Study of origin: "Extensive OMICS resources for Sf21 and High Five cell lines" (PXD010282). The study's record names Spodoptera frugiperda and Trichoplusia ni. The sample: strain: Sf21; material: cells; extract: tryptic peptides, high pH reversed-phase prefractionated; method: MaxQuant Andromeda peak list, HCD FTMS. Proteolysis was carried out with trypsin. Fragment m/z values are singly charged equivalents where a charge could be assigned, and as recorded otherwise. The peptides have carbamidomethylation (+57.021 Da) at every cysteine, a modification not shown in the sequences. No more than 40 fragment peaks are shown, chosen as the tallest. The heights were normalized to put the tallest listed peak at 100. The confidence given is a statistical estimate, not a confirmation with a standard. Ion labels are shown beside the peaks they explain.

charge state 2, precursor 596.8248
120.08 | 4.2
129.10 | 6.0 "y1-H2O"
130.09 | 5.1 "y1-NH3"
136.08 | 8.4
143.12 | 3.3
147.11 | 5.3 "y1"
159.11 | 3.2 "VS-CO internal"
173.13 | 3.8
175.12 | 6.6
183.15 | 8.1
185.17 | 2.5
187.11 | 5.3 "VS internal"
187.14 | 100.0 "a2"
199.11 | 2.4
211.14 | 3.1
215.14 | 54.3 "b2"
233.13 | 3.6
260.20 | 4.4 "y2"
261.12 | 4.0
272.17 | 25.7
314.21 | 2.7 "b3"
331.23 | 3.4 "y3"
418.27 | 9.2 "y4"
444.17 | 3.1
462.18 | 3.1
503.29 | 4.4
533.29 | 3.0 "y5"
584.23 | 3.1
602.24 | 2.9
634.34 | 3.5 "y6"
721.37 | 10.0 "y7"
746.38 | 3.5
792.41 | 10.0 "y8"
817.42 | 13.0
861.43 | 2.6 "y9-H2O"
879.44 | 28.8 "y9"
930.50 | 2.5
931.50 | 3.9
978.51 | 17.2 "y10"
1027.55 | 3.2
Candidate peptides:
1. TLVSASTDSALK (prob. 0.99)
Theoretical neutral mass: 1191.6347 Da
Precursor mass error: +0.3 ppm
Matched intensity: 70%
Bonds covered: 10 of 11
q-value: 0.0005
Observed mass: 1191.635 Da
Stretches of unproven order: T1-L2